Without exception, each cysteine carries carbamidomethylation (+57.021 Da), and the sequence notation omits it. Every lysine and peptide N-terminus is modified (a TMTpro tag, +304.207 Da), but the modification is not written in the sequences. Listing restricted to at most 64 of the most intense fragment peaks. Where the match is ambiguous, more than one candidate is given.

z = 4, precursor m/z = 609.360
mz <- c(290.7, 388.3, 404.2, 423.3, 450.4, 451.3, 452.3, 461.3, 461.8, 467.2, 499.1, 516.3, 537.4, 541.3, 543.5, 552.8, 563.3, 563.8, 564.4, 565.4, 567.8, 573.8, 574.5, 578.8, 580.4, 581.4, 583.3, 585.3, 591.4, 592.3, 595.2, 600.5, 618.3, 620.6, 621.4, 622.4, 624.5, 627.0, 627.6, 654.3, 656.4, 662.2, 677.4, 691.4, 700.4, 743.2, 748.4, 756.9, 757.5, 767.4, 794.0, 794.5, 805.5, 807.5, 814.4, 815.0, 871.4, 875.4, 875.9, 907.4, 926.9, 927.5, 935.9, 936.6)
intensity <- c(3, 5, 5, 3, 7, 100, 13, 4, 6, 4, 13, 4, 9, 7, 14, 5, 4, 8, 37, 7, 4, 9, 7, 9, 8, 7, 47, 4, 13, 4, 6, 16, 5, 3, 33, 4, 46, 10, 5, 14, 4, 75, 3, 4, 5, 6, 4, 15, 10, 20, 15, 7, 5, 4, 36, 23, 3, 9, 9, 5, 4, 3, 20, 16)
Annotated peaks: y1 at 451.3, y12+++ at 662.2, y2 at 564.4, b9++ at 814.4, y3 at 621.4, b11++ at 935.9, b8++ at 756.9, y2 isotope at 565.4, b7++ at 700.4, y3 isotope at 622.4, y4 at 807.5, b2-H2O at 563.3
Call: FELKN(+0.98)GTLDWGLK (prob. 90%)
Mods: deamidation on N5 | Elemental formula: C95[13C]21H183N19[15N]6O30 | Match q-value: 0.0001 | Protein: Htaa domain-containing protein (KY5_2268c, A0A291Q6Z4) | Protein's organism: Streptomyces formicae

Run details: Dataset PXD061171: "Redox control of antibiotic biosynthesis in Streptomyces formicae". Derived from Streptomyces formicae. Conditions of this sample: material: whole-cell biomass; medium: SFM agar; time: 5 days growth. The protease used was trypsin. How were the spectra acquired? On Orbitrap Eclipse, using CID. The fragment scans are low resolution (about ±0.5 m/z).